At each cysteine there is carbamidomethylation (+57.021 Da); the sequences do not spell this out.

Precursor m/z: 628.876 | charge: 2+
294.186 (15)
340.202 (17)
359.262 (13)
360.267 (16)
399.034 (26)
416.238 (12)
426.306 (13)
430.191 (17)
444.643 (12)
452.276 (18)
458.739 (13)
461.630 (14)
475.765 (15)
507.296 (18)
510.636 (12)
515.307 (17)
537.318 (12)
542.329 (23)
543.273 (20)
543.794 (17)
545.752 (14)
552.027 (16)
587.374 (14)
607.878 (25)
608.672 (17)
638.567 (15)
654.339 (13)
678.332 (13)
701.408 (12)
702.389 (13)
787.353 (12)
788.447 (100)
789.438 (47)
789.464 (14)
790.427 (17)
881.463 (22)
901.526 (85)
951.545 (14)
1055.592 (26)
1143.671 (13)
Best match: LAK(carb)LSDGVAVLK (confidence 40%)
Fragment ions:
359.262,y3
452.276,b4-17
654.339,b6-17
701.408,y7
788.447,y8
881.463,b9-17
901.526,y9
1055.592,y10-17
1143.671,y11

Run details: The sample: organism: Macaca fascicularis; material: sperm. For digestion, trypsin was used. Spectrometer: timsTOF Pro.